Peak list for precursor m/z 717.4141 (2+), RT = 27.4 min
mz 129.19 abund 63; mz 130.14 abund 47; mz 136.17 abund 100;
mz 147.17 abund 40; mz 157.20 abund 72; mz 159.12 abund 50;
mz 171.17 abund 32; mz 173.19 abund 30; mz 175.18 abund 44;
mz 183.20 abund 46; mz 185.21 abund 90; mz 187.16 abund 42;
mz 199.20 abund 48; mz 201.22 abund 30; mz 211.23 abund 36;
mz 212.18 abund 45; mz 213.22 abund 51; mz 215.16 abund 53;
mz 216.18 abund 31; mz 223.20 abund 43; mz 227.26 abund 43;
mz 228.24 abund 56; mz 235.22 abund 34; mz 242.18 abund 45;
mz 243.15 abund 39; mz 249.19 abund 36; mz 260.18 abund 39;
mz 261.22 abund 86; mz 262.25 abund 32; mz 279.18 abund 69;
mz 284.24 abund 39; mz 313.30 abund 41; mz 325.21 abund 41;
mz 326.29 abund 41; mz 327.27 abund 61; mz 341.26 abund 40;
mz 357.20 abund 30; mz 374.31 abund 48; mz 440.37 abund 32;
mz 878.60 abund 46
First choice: LATGTITTTSIINK
Estimated confidence: fairly confident
Other contenders: none in contention
Mods: none
Molecular formula: C62H112N16O22
Calculated monoisotopic mass: 1432.8137 Da
Share of listed intensity explained: 23%
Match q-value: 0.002
Order taken from the database: L1-A2, T3-I11
Annotation:
y1-H2O+ 129.19
y1+ 147.17
a2+ 157.20
b2+ 185.21
y2+ 261.22
b4-H2O+ 325.21
y3+ 374.31

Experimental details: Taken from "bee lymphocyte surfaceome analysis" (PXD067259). The sample analysed here came from Apis mellifera. Hemolymph hemocytes pelleted, washed with EDTA-DPBS or EDTA-ABC, cell-surface shaving with trypsin 1 h at 37°C, supernatant further digested 16 h, Omix tip cleanup; nano LC (uPAC column) on Orbitrap Exploris 240, 60 min DDA shotgun. Protein digestion was performed with trypsin. For these measurements the instrument was Orbitrap Exploris 240 and fragmentation was done by HCD. The fragment scans are low resolution (about ±0.5 m/z).